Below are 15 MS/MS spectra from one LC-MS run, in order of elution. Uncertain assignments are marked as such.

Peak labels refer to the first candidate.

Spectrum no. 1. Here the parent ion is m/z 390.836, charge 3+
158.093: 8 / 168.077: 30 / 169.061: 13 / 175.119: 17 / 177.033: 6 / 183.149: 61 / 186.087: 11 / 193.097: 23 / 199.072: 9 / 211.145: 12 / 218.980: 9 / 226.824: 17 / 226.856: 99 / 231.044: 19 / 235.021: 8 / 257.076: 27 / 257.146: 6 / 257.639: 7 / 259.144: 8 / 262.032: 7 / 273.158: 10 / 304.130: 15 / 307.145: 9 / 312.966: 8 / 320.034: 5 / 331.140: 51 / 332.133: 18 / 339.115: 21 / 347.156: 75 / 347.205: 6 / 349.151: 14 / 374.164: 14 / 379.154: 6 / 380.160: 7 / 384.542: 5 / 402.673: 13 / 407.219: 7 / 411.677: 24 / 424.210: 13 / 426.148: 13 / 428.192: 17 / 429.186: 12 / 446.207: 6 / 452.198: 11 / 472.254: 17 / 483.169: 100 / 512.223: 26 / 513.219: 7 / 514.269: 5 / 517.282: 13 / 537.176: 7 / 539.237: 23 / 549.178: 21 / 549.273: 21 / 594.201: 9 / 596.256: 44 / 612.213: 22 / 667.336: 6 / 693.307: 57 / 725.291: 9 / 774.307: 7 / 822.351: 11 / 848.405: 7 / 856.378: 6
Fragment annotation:
612.213: y(3) +GC(+305.07)K
725.291: y(4) +I
822.351: y(5) +P
411.677: y(5)^2
186.087: b(2) +QG
349.151: b(3) +Y
446.207: b(4) +P
537.176: y(2)-H2O
594.201: y(3)-H2O
168.077: b(2)-H2O
169.061: b(2)-NH3
331.140: b(3)-H2O
428.192: b(4)-H2O
158.093: a(2)
Possible peptides:
* QGYPIGC(+305.07)K, strong
PTMs: glutathionylation on C7
Backbone bonds with an ion: 4 of 7
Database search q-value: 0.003
Taxon: Escherichia coli

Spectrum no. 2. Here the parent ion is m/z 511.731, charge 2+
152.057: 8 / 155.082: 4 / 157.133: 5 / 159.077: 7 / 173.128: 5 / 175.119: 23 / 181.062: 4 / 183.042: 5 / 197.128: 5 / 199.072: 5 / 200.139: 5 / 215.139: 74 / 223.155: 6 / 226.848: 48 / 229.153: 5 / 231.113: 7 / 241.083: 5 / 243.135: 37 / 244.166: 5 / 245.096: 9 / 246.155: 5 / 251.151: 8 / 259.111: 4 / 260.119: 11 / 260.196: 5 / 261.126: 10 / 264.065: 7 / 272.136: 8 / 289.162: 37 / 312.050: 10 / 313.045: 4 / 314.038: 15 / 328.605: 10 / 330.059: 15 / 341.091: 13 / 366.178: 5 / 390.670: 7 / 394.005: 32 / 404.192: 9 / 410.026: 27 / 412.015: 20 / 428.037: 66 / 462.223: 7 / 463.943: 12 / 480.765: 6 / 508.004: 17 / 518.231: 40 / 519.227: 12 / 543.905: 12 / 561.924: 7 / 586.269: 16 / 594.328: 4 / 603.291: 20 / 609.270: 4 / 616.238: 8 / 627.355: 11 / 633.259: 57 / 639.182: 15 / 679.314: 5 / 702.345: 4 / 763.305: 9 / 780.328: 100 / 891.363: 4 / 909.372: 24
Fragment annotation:
175.119: y(1) +R
289.162: y(2) +N
404.192: y(3) +D
518.231: y(4) +N
633.259: y(5) +N(+0.98)
780.328: y(6) +F
390.670: y(6)^2
909.372: y(7) +E
243.135: b(2) +LE
272.136: y(2)-NH3
616.238: y(5)-NH3
763.305: y(6)-NH3
891.363: y(7)-H2O
215.139: a(2)
Possible peptides:
* LEFN(+0.98)NDNR, strong
PTMs: deamidation on N4
Backbone bonds with an ion: 7 of 7
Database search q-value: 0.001
Taxon: Escherichia coli

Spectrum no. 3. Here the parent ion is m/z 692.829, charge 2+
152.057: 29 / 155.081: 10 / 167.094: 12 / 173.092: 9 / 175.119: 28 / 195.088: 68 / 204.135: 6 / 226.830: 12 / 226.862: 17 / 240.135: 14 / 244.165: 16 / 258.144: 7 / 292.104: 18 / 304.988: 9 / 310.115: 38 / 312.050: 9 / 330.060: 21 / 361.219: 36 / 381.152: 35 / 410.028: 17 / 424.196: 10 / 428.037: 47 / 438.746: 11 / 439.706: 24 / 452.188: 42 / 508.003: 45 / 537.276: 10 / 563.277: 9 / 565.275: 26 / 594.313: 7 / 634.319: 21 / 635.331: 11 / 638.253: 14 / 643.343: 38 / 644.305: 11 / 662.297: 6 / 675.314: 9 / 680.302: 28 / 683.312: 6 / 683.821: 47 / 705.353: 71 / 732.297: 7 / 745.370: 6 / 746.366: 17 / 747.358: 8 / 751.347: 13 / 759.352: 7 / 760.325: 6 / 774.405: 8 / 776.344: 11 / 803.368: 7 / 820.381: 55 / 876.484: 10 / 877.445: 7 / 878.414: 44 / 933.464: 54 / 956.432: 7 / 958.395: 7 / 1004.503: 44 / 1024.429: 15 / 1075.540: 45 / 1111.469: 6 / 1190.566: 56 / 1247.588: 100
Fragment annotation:
175.119: y(1) +R
361.219: y(3) +SV
563.277: y(5) +SD
634.319: y(6) +A
705.353: y(7) +A
820.381: y(8) +D
933.464: y(9) +L
1004.503: y(10) +A
1075.540: y(11) +A
1190.566: y(12) +D
1247.588: y(13) +G
195.088: b(2) +HG
310.115: b(3) +D
381.152: b(4) +A
452.188: b(5) +A
565.275: b(6) +L
680.302: b(7) +D
1024.429: b(11)
1111.469: b(12) +S
292.104: b(3)-H2O
167.094: a(2)
424.196: a(5)
537.276: a(6)
683.821: precursor-H2O^2
Possible peptides:
* HGDAALDAASDSVR, very strong
PTMs: none
Backbone bonds with an ion: 12 of 13
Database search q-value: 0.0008
Taxon: Escherichia coli

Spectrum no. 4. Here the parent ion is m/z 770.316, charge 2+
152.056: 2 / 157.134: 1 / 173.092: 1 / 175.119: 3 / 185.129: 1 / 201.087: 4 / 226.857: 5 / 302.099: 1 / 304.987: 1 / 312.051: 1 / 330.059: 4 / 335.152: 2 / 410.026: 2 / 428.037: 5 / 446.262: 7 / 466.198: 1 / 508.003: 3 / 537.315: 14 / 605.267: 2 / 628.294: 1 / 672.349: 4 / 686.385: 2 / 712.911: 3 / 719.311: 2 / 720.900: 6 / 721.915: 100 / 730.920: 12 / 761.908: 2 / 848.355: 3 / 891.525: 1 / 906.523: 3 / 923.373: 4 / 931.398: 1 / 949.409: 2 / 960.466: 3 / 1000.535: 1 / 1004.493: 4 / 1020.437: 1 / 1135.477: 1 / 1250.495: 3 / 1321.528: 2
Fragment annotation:
605.267: b(5)
719.311: b(6) +N
848.355: b(7) +E
949.409: b(8) +T
1020.437: b(9) +A
1135.477: b(10) +D
1250.495: b(11) +D
1321.528: b(12) +A
201.087: y(2)-H2O
931.398: b(8)-H2O
466.198: b(8)-H2O^2
Possible peptides:
* RDDFANETADDAEA, strong
PTMs: none
Backbone bonds with an ion: 8 of 13
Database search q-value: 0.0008
Taxon: Escherichia coli

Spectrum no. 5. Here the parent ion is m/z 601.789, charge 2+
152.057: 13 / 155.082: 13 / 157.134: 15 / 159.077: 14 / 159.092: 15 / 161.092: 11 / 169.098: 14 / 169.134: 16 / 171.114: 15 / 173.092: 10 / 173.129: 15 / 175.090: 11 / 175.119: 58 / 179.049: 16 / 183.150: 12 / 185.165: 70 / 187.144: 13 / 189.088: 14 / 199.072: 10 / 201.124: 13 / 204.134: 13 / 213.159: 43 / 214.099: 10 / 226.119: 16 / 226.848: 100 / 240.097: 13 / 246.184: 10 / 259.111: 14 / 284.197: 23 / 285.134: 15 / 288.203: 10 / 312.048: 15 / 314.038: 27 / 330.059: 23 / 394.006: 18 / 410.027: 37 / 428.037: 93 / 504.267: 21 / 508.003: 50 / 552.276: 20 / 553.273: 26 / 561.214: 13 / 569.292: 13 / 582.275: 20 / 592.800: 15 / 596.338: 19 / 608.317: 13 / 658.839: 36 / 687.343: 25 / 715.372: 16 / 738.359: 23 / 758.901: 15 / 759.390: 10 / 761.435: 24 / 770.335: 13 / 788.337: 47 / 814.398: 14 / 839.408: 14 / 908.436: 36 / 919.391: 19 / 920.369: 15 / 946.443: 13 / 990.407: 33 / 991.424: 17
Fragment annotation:
179.049: y(1) +C(+57.02)
561.214: y(5)
788.337: y(8) +GGI
919.391: y(9) +M
990.407: y(10) +A
213.159: b(2) +LV
284.197: b(3) +A
770.335: y(8)-H2O
185.165: a(2)
Possible peptides:
* LVAMGGIGHTSC(+57.02), moderate

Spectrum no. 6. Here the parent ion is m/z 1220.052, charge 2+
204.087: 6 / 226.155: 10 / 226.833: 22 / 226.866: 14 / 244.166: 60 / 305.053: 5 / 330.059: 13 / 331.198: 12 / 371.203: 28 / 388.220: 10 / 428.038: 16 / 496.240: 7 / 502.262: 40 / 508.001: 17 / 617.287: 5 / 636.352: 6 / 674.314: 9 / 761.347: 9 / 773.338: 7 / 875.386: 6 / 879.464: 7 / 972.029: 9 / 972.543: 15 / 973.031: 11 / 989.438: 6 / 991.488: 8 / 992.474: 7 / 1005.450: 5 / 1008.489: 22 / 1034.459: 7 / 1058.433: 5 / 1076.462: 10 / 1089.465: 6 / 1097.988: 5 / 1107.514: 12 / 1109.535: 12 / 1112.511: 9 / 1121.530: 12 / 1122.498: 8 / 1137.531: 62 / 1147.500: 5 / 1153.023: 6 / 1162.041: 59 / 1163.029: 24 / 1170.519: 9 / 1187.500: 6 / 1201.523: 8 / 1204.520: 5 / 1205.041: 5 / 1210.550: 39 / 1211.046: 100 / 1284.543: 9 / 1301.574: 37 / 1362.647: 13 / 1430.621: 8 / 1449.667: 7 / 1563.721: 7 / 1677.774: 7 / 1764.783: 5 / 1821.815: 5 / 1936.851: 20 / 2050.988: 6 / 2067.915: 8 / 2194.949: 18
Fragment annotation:
244.166: y(2) +PK
331.198: y(3) +S
388.220: y(4) +G
502.262: y(5) +N
617.287: y(6) +D
674.314: y(7) +G
761.347: y(8) +S
875.386: y(9) +N
989.438: y(10) +N
1076.462: y(11) +S
1147.500: y(12) +A
1204.520: y(13) +G
1301.574: y(14) +P
1430.621: y(15) +E
2067.915: y(21)
1034.459: y(21)^2
1112.511: y(22)^2 +R
1162.041: y(23)^2 +V
371.203: b(3) +DVR
636.352: b(6) +PPA
879.464: b(8) +GW
1008.489: b(9) +E
1137.531: b(10) +E
1362.647: b(13) +PGA
1449.667: b(14) +S
1563.721: b(15) +N
1677.774: b(16) +N
1764.783: b(17) +S
1821.815: b(18) +G
1936.851: b(19) +D
2194.949: b(22) +NGS
1097.988: b(22)^2
226.155: y(2)-H2O
1058.433: y(11)-H2O
1187.500: y(13)-NH3
1284.543: y(14)-NH3
1153.023: y(23)-H2O^2
1089.465: b(22)-NH3^2
1109.535: a(10)
1210.550: precursor-H2O^2
1211.046: precursor-NH3^2
Possible peptides:
* DVRPPAGWEEPGASNNSGDNGSPK as its M+1 isotope, very strong
PTMs: none
Backbone bonds with an ion: 19 of 23
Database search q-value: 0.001
Taxon: Escherichia coli

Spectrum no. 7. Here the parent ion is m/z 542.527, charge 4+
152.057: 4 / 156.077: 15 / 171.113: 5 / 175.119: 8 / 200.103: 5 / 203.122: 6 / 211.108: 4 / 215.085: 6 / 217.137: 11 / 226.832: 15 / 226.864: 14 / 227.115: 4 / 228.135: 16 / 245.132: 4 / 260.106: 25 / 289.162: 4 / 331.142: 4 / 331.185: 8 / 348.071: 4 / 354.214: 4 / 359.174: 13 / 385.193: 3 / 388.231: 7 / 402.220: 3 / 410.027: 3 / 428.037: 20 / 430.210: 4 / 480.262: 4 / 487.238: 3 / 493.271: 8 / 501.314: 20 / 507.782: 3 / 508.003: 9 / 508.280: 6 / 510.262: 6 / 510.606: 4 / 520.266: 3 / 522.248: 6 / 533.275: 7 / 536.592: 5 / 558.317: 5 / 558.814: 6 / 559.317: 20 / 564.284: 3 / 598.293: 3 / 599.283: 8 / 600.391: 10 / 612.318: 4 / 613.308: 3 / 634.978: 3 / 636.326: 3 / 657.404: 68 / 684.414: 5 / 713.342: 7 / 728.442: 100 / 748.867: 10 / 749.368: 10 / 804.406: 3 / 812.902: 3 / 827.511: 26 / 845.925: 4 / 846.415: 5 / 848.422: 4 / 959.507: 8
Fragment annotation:
156.077: y(1) +H
227.115: y(2) +A
612.318: y(7)
749.368: y(8) +H
959.507: y(10) +PL
480.262: y(10)^2
613.308: y(12)^2 +EH
713.342: y(14)^2 +AE
748.867: y(15)^2 +A
812.902: y(16)^2 +Q
848.422: y(17)^2 +A
228.135: b(2) +VQ
359.174: b(3) +M
211.108: b(2)-NH3
331.185: a(3)
Possible peptides:
* VQMLAQAAEEHPLHGGTGIAH, very strong
PTMs: none
Backbone bonds with an ion: 12 of 20
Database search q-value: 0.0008
Taxon: Escherichia coli

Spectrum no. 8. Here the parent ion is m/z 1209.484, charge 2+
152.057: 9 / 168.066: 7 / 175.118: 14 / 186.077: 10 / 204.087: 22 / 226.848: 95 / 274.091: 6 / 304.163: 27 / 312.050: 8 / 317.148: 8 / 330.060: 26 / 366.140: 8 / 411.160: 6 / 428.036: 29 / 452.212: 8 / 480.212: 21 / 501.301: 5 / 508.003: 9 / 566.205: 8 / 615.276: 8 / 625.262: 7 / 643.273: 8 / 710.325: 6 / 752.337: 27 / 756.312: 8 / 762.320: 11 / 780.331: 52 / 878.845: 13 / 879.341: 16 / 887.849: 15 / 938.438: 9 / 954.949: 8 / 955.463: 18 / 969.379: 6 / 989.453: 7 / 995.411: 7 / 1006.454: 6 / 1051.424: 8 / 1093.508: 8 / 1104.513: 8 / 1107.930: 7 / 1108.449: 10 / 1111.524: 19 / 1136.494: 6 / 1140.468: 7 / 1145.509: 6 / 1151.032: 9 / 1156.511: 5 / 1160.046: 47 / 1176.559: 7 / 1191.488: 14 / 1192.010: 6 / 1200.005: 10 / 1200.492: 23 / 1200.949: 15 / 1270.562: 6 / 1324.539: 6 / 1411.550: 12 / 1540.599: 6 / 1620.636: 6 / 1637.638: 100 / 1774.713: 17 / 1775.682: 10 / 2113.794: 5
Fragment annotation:
175.118: y(1) +R
304.163: y(2) +E
879.341: y(6)
1411.550: y(11)
1540.599: y(12) +E
1637.638: y(13) +P
1774.713: y(14) +H
887.849: y(14)^2
969.379: y(15)^2 +Y
1107.930: y(17)^2 +NY
317.148: b(3) +TTN
480.212: b(4) +Y
643.273: b(5) +Y
780.331: b(6) +H
2113.794: b(17)
1191.488: y(9)-H2O
1620.636: y(13)-NH3
878.845: y(14)-H2O^2
625.262: b(5)-H2O
762.320: b(6)-H2O
452.212: a(4)
615.276: a(5)
752.337: a(6)
Possible peptides:
* TTNYYHPESDC(+57.02)GIC(+57.02)WNDER as its M+1 isotope, very strong
PTMs: carbamidomethylation on C11 and carbamidomethylation on C14
Backbone bonds with an ion: 10 of 18
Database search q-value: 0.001
Taxon: Escherichia coli

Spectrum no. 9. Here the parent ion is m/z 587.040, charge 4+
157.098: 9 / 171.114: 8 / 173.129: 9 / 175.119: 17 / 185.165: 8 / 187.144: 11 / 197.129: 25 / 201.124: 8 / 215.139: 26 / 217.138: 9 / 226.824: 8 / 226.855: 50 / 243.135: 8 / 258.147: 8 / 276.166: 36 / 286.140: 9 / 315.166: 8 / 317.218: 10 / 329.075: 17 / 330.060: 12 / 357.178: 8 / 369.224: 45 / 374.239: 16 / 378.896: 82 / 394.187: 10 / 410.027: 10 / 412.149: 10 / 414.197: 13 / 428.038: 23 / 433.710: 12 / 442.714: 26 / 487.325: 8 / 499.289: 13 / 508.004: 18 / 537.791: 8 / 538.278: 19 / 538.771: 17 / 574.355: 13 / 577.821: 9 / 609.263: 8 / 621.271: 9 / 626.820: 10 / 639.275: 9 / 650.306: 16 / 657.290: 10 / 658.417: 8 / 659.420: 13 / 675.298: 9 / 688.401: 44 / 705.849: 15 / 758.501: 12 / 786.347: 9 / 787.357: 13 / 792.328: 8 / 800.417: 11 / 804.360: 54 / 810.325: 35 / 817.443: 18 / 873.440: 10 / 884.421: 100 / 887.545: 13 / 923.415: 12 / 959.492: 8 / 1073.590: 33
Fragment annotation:
175.119: y(1) +R
276.166: y(2) +T
650.306: y(6)
787.357: y(7) +H
394.187: y(7)^2
884.421: y(8) +P
442.714: y(8)^2
705.849: y(14)^2
675.298: b(6)
433.710: y(8)-H2O^2
657.290: b(6)-H2O
804.360: b(7)-H2O
286.140: int. LGN(+0.98)
357.178: int. N(+0.98)GIA
609.263: int. PHGTTD
Possible peptides:
* EQQTSTFLGN(+0.98)GIAIPHGTTDTR, moderate

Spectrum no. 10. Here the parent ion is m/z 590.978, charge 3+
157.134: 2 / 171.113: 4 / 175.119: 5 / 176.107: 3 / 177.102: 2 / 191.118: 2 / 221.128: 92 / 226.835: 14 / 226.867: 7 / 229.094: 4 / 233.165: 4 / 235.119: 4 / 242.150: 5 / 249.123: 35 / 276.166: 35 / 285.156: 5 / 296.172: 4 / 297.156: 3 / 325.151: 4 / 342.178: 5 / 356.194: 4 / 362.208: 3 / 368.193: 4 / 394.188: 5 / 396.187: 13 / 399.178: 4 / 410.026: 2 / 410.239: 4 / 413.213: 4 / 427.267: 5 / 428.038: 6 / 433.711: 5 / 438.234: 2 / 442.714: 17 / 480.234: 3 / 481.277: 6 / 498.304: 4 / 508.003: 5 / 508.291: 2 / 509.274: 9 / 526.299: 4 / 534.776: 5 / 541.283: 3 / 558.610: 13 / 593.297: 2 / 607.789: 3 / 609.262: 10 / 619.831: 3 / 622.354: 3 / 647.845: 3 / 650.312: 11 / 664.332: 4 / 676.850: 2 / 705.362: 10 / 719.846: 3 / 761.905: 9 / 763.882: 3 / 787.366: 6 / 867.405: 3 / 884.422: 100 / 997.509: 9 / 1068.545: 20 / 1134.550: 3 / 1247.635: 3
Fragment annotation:
175.119: y(1) +R
276.166: y(2) +T
650.312: y(6)
787.366: y(7) +H
394.188: y(7)^2
884.422: y(8) +P
442.714: y(8)^2
997.509: y(9) +I
1068.545: y(10) +A
534.776: y(10)^2
619.831: y(12)^2 +GI
676.850: y(13)^2 +N
705.362: y(14)^2 +G
761.905: y(15)^2 +L
249.123: b(2) +TF
362.208: b(3) +L
867.405: y(8)-NH3
433.711: y(8)-H2O^2
221.128: a(2)
171.113: int. LG
229.094: int. GNG
235.119: int. PH
242.150: int. GIA
285.156: int. LGN
342.178: int. LGNG
356.194: int. NGIA
609.262: int. PHGTTD
Possible peptides:
* TFLGNGIAIPHGTTDTR, very strong
PTMs: none
Backbone bonds with an ion: 11 of 16
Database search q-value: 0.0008
Taxon: Escherichia coli

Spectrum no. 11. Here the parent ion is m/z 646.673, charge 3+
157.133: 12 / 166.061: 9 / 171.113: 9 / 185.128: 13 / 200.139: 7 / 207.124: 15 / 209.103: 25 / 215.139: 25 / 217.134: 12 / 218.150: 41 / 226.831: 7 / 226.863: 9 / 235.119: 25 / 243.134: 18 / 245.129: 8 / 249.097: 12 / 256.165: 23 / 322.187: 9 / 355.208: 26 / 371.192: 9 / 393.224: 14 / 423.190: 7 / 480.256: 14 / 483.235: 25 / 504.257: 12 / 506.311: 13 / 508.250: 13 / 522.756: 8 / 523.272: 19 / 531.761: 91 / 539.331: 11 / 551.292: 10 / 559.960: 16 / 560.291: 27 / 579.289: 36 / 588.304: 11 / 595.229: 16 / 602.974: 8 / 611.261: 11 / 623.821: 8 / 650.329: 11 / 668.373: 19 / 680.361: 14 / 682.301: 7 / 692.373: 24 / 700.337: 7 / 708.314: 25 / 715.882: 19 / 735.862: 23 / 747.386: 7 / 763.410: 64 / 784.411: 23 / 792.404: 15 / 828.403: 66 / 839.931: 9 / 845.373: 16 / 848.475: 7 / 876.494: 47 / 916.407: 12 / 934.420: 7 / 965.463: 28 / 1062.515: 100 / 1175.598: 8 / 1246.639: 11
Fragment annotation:
218.150: y(2) +AK
355.208: y(3) +H
539.331: y(5) +AI
668.373: y(6) +E
828.403: y(7) +C(+57.02)
965.463: y(8) +H
483.235: y(8)^2
1062.515: y(9) +P
531.761: y(9)^2
1175.598: y(10) +I
588.304: y(10)^2
1246.639: y(11) +A
623.821: y(11)^2
680.361: y(12)^2 +I
715.882: y(13)^2 +A
784.411: y(14)^2 +H
243.134: b(2) +LE
371.192: b(3) +Q
508.250: b(4) +H
579.289: b(5) +A
692.373: b(6) +I
763.410: b(7) +A
876.494: b(8) +I
700.337: b(12)^2
735.862: b(13)^2 +A
792.404: b(14)^2 +I
200.139: y(2)-H2O
522.756: y(9)-H2O^2
839.931: y(15)-NH3^2
215.139: a(2)
480.256: a(4)
551.292: a(5)
157.133: int. AI-CO
185.128: int. AI
207.124: int. PH-CO
209.103: int. HA
235.119: int. PH
256.165: int. AIA
322.187: int. HAI
393.224: int. HAIA
595.229: int. PHC(+57.02)EA
708.314: int. PHC(+57.02)EAI
Possible peptides:
* LEQHAIAIPHC(+57.02)EAIHAK, very strong
PTMs: carbamidomethylation on C11
Backbone bonds with an ion: 14 of 16
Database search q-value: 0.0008
Taxon: Escherichia coli

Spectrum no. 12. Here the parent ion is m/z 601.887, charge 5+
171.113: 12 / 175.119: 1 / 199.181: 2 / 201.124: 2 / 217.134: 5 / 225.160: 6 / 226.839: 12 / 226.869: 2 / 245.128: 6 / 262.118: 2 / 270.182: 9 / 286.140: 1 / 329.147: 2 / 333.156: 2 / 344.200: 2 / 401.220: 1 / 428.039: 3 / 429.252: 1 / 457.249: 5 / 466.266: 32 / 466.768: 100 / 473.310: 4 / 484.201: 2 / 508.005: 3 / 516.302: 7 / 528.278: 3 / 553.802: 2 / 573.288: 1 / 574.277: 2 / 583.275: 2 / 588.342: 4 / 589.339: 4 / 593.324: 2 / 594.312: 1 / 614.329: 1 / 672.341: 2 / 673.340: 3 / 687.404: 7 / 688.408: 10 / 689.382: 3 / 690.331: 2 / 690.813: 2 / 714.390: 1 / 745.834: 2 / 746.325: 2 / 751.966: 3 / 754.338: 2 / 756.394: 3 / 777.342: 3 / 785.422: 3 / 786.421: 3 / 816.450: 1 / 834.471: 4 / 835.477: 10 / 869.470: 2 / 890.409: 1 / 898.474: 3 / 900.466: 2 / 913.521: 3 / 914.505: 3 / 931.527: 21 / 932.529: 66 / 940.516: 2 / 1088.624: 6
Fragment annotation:
594.312: y(10)^2
754.338: b(12)^2
672.341: y(5)-NH3
745.834: b(12)-NH3^2
673.340: y(5)-NH3 M+1
Possible peptides:
* QWHETLHDQFGQYFAVDNVLYHEK as its M+1 isotope, weak

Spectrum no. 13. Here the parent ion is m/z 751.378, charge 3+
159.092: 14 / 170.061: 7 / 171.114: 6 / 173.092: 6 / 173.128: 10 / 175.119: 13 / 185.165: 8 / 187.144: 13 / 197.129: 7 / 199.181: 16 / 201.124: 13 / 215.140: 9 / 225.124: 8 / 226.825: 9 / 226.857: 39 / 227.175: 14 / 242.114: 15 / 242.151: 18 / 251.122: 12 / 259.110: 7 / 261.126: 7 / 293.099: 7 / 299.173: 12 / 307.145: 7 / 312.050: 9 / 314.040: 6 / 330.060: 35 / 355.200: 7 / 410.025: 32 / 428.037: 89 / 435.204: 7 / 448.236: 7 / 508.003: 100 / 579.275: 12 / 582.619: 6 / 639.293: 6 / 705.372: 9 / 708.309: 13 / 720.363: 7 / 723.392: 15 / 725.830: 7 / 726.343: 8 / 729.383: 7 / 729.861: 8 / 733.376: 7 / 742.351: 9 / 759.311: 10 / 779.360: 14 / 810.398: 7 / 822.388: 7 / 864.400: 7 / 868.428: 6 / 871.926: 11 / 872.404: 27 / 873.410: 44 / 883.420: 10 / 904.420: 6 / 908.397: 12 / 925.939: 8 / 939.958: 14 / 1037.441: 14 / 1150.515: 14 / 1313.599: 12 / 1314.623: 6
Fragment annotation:
175.119: y(1) +R
448.236: y(3) +LC(+57.02)
579.275: y(4) +M
708.309: y(5) +E
779.360: y(6) +A
908.397: y(7) +E
1037.441: y(8) +E
1150.515: y(9) +L
1313.599: y(10) +Y
725.830: y(11)^2 +H
883.420: y(14)^2 +LTT
939.958: y(15)^2 +I
242.114: b(3)-H2O
355.200: b(4)-H2O
Possible peptides:
* GTTIILTTHYLEEAEMLC(+57.02)R as its M+1 isotope, very strong
PTMs: carbamidomethylation on C18
Backbone bonds with an ion: 12 of 18
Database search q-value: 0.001
Taxon: Escherichia coli

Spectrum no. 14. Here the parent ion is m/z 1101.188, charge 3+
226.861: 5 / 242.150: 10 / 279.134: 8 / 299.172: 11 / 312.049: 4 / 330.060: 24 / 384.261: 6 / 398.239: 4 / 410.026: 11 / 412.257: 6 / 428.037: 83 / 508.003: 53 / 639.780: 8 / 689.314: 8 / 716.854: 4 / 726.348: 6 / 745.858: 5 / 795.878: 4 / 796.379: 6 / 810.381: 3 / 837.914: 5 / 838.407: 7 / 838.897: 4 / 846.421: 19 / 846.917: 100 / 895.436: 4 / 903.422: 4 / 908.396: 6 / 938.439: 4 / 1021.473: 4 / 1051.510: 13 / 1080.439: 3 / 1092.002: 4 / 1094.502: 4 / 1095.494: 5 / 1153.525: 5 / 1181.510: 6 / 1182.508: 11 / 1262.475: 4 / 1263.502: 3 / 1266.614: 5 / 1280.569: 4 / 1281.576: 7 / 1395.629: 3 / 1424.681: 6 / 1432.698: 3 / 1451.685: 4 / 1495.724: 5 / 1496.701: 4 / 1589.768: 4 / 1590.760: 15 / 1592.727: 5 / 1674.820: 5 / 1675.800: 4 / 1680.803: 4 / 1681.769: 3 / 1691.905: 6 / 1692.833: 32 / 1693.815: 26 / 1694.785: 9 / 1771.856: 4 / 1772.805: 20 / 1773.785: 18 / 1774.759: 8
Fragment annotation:
895.436: y(7)
1153.525: y(9) +EE
1266.614: y(10) +L
1424.681: y(12) +SA
1495.724: y(13) +A
1680.803: y(15) +GQ
639.780: b(12)^2
689.314: b(13)^2 +V
745.858: b(14)^2 +I
810.381: b(15)^2 +E
838.897: b(16)^2 +G
938.439: b(18)^2 +QA
1451.685: y(27)-NH3^2
1094.502: precursor-H2O^3
Possible peptides:
* DKHMTADAAAHEVIEGQASALEELDDEYLK as its M+2 isotope, strong
PTMs: none
Backbone bonds with an ion: 10 of 29
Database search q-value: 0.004
Taxon: Escherichia coli

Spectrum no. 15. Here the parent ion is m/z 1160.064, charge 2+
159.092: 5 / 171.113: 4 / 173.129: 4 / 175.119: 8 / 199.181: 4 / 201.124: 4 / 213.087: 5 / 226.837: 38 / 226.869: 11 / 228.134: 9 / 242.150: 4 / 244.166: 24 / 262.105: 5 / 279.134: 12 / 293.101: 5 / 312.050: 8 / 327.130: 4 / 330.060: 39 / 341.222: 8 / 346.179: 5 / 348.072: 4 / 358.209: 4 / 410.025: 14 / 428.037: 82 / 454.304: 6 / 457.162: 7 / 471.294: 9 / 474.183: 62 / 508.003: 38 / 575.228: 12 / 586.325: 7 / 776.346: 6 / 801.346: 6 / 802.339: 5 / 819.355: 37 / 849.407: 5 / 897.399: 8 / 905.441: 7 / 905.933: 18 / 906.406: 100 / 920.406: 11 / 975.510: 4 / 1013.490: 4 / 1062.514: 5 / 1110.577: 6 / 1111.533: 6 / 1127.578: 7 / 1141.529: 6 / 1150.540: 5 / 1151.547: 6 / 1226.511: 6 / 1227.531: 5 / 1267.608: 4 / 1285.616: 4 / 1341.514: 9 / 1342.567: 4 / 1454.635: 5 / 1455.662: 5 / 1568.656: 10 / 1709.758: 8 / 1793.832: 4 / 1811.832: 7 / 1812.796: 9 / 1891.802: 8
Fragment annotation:
262.105: y(2) +NE
474.183: y(4) +PD
575.228: y(5) +T
819.355: y(7) +PF
920.406: y(8) +T
228.134: b(2) +VQ
341.222: b(3) +I
454.304: b(4) +L
1127.578: b(10)
1285.616: b(12) +AS
457.162: y(4)-NH3
801.346: y(7)-H2O
802.339: y(7)-NH3
1267.608: b(12)-H2O
1150.540: precursor-H2O^2
327.130: int. PDN
346.179: int. TPF
Possible peptides:
* VQILLSDNEDASLTPFTPDNE as its M+1 isotope, very strong
PTMs: none
Backbone bonds with an ion: 10 of 20
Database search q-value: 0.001
Taxon: Escherichia coli

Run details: The sample under study is from Escherichia coli. The study asks how the T7 phage kinase (T7K, gene 0.7) counteracts bacterial defences, using phosphoproteomics of E. coli infected with wild-type T7 and kinase mutants, other phages, or carrying defence systems. The design includes uninfected controls, kinase knockout and catalytic-dead T7 mutants, time courses, and three biological replicates per infection state. Sample conditions: material: cells. Digestion: trypsin. For these spectra the fragmentation method was HCD.